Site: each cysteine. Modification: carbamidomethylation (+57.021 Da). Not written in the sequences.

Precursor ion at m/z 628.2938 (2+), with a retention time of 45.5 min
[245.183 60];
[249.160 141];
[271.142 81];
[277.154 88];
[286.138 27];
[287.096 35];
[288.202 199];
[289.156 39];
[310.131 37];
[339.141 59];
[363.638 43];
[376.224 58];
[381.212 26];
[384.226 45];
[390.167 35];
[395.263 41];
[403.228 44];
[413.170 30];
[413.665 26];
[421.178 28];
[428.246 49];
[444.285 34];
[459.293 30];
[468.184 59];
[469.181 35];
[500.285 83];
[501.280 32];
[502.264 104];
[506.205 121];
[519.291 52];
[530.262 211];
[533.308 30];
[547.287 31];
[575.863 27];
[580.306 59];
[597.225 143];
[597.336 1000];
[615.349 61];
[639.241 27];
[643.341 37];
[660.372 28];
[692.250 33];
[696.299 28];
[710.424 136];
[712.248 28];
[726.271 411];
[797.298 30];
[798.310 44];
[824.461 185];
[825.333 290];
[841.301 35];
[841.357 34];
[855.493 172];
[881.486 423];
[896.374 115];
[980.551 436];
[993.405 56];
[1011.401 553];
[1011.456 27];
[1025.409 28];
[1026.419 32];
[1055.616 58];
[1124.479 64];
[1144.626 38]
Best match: SNHEEEVADLL
Match confidence: very strong
Modified residues: none | Precursor error: +0.2 ppm | Share of listed intensity explained: 30% | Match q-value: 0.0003 | Protein match: Neurofilament medium polypeptide (NEFM, P07197) | Taxon: Homo sapiens | Peptide ends: one end was not made by the enzyme | Stretches of unproven order: S1-H3
Ions assigned:
245.183  y2
339.141  b3
468.184  b4
597.225  b5
726.271  b6
363.638  b6++
825.333  b7
413.170  b7++
896.374  b8
1011.401  b9
506.205  b9++
1124.479  b10
286.138  int. VAD

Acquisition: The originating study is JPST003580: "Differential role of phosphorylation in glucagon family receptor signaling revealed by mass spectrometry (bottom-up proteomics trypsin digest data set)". The sample originates from Homo sapiens. Experimental condition: strain: FreeStyle 293-F; material: cells; treatment: vehicle (DMSO); time: 10 min. Proteins were proteolysed with trypsin.